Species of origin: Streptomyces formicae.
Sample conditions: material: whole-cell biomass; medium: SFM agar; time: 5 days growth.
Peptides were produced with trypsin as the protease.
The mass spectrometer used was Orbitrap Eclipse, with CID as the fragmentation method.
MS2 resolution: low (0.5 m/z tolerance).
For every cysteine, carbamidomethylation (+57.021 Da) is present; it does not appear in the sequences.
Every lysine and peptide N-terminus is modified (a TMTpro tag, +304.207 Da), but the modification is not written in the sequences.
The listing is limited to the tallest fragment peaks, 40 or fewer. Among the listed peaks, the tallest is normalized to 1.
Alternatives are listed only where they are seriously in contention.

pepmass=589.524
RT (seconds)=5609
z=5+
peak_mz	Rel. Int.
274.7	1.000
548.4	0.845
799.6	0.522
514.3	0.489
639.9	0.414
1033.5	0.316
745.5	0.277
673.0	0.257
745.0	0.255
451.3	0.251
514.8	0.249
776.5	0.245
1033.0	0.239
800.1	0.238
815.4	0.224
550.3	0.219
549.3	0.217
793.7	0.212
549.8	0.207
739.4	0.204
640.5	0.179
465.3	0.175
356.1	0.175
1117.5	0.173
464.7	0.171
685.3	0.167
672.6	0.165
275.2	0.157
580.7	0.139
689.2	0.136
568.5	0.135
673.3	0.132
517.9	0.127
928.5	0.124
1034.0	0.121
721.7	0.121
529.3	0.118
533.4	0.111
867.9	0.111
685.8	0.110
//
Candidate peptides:
* FFTDLVATTNYRPAYPAYPK (confidence 0.90)
Modifications: only the fixed ones
Molecular formula: C128[13C]14H209N27[15N]4O36
Share of listed intensity explained: 45%
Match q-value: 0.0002
From protein: N-Acetyl-D-glucosamine ABC transport system, sugar-binding protein (KY5_5558c, A0A291QGC8)
Position in protein: 393-412
Measured neutral mass: 2942.584 Da
Peak annotations: 451.3 [y1], 548.4 [y2], 274.7 [y2^2], 639.9 [y14^3], 673.0 [y15^3], 815.4 [b4], 928.5 [b5], 514.3 [b6^2], 867.9 [b12^2], 1033.5 [b15^2], 1117.5 [b17^2], 549.3 [y2 iso1]